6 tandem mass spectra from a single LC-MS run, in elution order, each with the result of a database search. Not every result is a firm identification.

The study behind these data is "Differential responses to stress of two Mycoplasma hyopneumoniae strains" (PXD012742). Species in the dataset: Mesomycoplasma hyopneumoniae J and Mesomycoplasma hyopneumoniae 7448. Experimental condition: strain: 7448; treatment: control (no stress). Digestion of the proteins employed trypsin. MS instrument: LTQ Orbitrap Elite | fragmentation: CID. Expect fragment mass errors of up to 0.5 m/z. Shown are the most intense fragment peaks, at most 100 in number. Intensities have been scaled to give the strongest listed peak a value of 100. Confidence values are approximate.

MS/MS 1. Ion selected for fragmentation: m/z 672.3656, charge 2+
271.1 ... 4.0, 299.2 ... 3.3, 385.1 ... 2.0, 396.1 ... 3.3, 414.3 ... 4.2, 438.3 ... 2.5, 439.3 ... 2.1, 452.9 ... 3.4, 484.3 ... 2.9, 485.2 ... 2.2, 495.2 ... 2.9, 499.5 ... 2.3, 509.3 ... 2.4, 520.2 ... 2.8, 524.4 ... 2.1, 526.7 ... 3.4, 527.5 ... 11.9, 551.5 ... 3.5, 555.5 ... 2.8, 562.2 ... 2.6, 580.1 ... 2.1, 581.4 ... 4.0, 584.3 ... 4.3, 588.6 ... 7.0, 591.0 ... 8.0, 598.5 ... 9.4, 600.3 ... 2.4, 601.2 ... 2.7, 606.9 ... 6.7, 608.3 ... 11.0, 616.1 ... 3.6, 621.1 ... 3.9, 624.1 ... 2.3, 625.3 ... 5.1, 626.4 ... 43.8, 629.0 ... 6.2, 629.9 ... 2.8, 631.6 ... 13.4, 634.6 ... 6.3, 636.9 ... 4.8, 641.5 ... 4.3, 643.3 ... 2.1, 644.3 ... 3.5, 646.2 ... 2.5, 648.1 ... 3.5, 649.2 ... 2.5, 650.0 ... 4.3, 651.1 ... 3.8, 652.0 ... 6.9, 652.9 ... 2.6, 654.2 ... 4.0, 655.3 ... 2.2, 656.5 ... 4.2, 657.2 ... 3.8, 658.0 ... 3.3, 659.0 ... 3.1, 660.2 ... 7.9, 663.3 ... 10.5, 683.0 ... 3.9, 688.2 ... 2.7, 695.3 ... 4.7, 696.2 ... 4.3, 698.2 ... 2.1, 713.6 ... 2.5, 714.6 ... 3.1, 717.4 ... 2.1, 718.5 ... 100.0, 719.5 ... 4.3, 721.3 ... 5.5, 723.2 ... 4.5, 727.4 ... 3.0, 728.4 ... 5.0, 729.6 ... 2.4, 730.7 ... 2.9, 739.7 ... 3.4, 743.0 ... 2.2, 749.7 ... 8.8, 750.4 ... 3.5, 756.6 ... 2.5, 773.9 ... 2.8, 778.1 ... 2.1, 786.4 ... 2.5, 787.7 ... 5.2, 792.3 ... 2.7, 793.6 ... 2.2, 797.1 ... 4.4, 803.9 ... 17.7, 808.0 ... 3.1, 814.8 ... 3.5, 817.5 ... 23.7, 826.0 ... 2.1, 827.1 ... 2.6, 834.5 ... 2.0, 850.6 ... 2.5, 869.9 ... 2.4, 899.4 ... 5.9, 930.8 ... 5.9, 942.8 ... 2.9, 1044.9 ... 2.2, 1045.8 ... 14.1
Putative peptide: AAGVN[Deamidated]LVPSSTGAAK
Estimated confidence: 98%
Alternatives: none in contention
Precursor mass error: +5.5 ppm; Organism: Mesomycoplasma hyopneumoniae
Ions assigned: 299.2 b4, 414.3 b5, 509.3 b6-18, 527.5 b6, 598.5 a7, 608.3 b7-18, 626.4 b7, 663.3 p-18^2+, 718.5 y8, 719.5 y8 13C, 817.5 y9, 1045.8 y11

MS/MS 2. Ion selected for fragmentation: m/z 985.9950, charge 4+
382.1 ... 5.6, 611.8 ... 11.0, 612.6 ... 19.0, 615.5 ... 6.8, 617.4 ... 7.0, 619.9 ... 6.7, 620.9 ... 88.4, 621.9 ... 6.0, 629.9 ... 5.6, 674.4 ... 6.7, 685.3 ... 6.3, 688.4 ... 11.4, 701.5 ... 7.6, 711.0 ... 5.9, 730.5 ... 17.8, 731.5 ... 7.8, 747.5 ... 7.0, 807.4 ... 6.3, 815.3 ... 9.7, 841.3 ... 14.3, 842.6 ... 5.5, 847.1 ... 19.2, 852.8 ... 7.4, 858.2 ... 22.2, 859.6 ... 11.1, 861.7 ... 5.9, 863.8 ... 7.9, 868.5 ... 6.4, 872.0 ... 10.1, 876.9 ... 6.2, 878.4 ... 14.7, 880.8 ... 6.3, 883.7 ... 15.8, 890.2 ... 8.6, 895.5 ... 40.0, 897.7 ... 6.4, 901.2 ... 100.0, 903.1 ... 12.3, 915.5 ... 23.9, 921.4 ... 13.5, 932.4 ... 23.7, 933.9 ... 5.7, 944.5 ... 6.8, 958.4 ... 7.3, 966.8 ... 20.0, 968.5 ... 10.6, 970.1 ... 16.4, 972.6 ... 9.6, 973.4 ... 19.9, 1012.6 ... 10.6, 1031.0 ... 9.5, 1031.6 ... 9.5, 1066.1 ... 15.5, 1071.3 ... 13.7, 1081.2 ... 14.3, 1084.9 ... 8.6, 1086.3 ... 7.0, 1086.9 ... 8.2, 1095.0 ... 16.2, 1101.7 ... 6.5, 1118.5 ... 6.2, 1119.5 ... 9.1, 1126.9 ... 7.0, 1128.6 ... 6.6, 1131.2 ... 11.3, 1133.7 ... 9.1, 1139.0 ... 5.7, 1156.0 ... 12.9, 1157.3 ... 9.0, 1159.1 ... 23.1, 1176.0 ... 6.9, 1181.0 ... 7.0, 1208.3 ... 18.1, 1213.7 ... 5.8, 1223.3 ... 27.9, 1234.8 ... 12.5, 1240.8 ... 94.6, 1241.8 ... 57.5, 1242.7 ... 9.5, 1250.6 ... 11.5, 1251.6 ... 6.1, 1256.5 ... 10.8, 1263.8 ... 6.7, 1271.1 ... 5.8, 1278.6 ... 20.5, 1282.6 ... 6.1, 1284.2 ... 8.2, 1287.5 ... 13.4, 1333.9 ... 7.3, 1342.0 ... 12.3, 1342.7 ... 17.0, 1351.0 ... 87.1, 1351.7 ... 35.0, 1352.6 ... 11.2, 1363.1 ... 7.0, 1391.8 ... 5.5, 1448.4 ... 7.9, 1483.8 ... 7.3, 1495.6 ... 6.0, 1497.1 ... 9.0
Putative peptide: NIDKYLNNKGN[Deamidated]VSSQQQQQQQQQPGGGNQGSGLIQR
Estimated confidence: 40%
Alternatives: NIDKYLNNKGNVSSQQ[Deamidated]QQQQQQQPGGGNQGSGLIQR - 15%; NIDKYLNN[Deamidated]KGNVSSQQQQQQQQQPGGGNQGSGLIQR - 15%; NIDKYLN[Deamidated]NKGNVSSQQQQQQQQQPGGGNQGSGLIQR - 10%
Ions assigned, assuming the first: 617.4 b5-17, 620.9 y13^2+, 730.5 y7, 747.5 b6, 901.2 b23^3+, 903.1 b16^2+, 972.6 y9, 1012.6 y10-17, 1031.0 b18^2+, 1095.0 b19^2+, 1119.5 b31^3+, 1159.1 b20^2+, 1223.3 b21^2+, 1240.8 y13, 1241.8 y13 13C, 1256.5 b35^3+, 1284.2 y24^2+, 1287.5 b22^2+, 1333.9 y25^2+, 1351.0 b23^2+, 1483.8 y28^2+, 1497.1 y15

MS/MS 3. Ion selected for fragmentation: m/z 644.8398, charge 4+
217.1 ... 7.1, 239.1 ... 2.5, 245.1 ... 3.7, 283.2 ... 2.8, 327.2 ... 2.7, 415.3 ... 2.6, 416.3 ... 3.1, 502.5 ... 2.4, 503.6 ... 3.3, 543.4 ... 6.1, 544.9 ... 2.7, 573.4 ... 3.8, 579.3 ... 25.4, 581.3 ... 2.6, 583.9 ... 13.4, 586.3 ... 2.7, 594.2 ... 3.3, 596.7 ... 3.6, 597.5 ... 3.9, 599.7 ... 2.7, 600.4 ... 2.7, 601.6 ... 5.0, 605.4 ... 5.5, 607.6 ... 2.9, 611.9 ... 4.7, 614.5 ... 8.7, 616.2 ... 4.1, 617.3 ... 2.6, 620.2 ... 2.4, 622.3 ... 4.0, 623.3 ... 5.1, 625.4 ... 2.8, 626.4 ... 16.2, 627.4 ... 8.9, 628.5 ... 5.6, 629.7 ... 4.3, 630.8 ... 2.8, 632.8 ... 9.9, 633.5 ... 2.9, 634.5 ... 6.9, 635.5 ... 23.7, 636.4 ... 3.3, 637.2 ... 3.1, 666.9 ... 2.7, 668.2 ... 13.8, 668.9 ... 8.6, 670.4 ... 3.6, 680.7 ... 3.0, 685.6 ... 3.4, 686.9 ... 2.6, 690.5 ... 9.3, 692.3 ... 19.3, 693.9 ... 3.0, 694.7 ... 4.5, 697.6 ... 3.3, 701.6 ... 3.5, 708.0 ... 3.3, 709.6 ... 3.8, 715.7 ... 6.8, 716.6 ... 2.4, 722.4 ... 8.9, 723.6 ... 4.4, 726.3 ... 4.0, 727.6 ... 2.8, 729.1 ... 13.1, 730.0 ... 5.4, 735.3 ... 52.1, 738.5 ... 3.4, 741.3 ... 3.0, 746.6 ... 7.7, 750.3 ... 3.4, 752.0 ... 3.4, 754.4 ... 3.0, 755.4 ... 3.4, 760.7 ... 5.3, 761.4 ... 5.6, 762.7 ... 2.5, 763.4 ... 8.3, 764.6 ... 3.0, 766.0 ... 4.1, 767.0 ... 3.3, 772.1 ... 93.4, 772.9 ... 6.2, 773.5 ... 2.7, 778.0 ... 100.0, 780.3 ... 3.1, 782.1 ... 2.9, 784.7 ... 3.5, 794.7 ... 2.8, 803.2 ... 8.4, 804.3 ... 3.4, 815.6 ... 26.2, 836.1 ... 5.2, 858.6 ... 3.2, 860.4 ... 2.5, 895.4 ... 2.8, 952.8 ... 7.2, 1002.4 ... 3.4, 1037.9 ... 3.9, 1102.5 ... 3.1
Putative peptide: MLQEAVDALIDNQ[Deamidated]KKSTNQVTTK
Estimated confidence: 35%
Alternatives: MLQEAVDALIDN[Deamidated]QKKSTNQVTTK - 35%; MLQEAVDALIDNQKKSTNQVTTK at M+1 - 20%
Organism: Mesomycoplasma hyopneumoniae
Ions assigned, assuming the first: 217.1 a2, 245.1 b2, 573.4 b5, 632.8 y11^2+, 668.9 y18^3+, 690.5 y6, 735.3 y20^3+, 772.1 y21-18^3+, 778.0 y21^3+, 803.2 y14^2+

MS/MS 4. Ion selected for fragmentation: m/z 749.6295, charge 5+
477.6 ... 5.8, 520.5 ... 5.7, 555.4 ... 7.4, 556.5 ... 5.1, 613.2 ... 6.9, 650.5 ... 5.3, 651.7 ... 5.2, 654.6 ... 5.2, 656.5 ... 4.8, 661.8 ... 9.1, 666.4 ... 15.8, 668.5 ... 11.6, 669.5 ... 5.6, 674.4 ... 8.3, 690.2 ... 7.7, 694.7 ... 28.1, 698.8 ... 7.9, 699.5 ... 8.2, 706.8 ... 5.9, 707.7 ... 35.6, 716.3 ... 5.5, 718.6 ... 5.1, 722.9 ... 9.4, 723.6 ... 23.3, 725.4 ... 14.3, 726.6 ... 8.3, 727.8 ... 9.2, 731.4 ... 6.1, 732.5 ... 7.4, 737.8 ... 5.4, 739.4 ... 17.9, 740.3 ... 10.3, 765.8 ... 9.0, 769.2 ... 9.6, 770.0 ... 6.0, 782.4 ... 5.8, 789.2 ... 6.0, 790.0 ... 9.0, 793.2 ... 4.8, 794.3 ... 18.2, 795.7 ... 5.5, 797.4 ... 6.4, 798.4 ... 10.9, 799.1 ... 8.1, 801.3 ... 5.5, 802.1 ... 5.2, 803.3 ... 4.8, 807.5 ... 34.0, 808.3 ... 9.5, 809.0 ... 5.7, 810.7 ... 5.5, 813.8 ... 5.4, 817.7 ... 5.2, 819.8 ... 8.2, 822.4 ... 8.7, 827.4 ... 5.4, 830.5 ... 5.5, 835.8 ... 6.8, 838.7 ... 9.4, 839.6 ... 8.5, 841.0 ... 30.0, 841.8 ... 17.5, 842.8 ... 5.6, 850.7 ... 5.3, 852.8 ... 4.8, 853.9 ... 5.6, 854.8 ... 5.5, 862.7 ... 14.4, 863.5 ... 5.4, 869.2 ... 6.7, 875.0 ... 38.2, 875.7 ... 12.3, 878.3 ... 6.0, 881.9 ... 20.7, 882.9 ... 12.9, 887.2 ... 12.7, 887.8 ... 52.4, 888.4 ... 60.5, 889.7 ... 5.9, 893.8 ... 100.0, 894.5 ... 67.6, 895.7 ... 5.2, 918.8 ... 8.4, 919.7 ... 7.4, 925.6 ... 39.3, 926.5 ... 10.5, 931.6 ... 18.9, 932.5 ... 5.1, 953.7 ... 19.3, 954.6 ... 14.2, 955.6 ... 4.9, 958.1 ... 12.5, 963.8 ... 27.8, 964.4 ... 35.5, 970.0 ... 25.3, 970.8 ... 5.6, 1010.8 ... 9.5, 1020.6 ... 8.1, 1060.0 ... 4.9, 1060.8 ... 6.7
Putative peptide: AKEIILGIDLGTTNSVVAIIENQKPVVLENPN[Deamidated]GKR
Estimated confidence: 65%
Alternatives: AKEIILGIDLGTTNSVVAIIENQKPVVLEN[Deamidated]PNGKR - 10%; AKEIILGIDLGTTNSVVAIIENQ[Deamidated]KPVVLENPNGKR - 5%
Organism: Mesomycoplasma hyopneumoniae
Ions assigned, assuming the first: 668.5 b6, 669.5 b6 13C, 725.4 b7, 726.6 b7 13C, 798.4 y7-17, 807.5 y22^3+, 838.7 b8, 841.0 y23^3+, 893.8 y25^3+, 953.7 b9, 954.6 b9 13C, 1010.8 y18^2+

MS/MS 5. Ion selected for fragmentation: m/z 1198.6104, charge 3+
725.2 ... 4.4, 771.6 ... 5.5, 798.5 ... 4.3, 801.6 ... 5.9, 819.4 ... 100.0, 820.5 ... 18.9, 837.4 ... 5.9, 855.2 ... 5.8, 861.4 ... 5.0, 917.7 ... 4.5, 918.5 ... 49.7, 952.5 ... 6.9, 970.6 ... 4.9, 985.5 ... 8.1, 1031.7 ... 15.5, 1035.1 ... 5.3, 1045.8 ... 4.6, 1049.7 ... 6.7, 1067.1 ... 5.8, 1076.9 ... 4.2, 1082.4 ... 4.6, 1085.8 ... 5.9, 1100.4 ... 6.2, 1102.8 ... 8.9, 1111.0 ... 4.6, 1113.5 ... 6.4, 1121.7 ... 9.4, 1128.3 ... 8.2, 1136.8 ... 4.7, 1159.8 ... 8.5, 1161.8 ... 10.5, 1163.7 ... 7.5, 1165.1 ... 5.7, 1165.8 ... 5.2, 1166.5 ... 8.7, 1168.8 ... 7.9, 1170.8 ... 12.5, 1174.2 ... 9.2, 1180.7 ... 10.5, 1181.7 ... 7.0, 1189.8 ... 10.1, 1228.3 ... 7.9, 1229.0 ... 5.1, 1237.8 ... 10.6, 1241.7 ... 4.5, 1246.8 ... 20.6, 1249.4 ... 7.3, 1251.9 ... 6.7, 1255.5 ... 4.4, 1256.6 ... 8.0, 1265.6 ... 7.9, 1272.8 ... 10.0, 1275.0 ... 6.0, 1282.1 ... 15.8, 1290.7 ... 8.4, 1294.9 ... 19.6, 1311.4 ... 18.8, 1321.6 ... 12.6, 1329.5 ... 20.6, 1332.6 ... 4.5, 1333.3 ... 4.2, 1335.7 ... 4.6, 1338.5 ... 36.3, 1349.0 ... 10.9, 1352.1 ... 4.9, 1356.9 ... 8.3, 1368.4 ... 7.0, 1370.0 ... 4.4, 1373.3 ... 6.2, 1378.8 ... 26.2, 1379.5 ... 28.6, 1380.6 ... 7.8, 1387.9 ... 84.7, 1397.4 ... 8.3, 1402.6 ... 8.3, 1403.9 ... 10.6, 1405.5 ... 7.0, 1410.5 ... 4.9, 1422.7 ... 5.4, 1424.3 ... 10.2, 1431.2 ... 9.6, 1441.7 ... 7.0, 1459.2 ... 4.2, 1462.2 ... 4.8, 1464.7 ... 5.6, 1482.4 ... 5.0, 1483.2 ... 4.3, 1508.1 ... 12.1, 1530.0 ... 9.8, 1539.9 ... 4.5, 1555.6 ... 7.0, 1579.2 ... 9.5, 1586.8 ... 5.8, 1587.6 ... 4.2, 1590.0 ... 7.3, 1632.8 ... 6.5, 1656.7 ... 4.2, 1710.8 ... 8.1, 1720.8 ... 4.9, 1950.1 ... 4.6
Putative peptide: EILDSRGN[Deamidated]PTIQVDVYTLAGGFGSAIVPSGASTGSR
Estimated confidence: 40%
Alternatives: EILDSRGNPTIQVDVYTLAGGFGSAIVPSGASTGSR at M+1 - 20%; EILDSRGNPTIQ[Deamidated]VDVYTLAGGFGSAIVPSGASTGSR - 20%
Ions assigned, assuming the first: 771.6 b7, 801.6 y9-18, 819.4 y9, 820.5 y9 13C, 918.5 y10, 1031.7 y11, 1102.8 y12, 1180.7 b11-17, 1181.7 b11-17 13C, 1189.8 y13, 1237.8 b24-18^2+, 1246.8 y14 or b24^2+, 1282.1 b25^2+, 1338.5 b26^2+, 1379.5 b27-18^2+, 1387.9 b27^2+, 1508.1 y17, 1539.9 b14, 1579.2 b32-18^2+ or y18, 1710.8 b35^2+

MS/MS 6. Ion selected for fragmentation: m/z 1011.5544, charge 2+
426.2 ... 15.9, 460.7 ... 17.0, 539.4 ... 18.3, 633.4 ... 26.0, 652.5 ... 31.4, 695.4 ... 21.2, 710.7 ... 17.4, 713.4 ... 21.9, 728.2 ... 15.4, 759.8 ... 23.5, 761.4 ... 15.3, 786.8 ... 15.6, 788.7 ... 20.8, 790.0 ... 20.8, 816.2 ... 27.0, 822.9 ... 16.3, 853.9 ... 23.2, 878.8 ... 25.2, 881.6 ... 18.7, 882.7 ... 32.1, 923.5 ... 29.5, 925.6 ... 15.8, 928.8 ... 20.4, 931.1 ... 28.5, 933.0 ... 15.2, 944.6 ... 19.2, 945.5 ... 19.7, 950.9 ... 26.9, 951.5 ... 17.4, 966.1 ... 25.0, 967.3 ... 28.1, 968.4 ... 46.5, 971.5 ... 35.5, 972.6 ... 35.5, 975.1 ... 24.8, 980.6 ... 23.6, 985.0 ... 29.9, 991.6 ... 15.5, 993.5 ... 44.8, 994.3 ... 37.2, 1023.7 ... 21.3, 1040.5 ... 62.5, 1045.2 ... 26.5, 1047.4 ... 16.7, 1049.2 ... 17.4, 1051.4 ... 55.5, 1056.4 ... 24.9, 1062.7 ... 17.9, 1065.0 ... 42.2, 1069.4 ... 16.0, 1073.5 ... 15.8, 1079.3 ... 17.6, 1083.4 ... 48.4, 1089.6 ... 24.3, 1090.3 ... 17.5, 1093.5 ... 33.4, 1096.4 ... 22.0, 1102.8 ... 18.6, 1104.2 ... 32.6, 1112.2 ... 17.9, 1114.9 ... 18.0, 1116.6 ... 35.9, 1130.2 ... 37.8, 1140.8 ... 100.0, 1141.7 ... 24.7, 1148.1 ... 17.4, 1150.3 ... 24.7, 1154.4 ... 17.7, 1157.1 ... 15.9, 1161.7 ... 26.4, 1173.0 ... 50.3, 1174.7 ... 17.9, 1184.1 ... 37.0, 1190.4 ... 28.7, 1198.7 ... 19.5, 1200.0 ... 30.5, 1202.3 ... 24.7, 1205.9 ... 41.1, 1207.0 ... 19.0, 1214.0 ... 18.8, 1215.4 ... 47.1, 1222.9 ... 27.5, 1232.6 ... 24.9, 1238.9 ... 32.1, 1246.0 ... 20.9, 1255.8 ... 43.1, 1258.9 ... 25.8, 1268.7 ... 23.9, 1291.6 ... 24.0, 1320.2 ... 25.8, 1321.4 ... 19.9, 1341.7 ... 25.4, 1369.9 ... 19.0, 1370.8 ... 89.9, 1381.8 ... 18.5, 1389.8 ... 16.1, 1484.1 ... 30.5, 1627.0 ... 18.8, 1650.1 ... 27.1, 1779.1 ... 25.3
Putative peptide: GLLIAAIN[Deamidated]DPDPVVFLEPK
Estimated confidence: 45%
Alternatives: none in contention
Ions assigned: 539.4 b6, 633.4 y5, 652.5 b7, 882.7 b9, 928.8 y8, 1140.8 y10, 1141.7 y10 13C, 1174.7 b12-17, 1255.8 y11, 1370.8 y12, 1389.8 b14, 1484.1 y13, 1650.1 b16, 1779.1 b17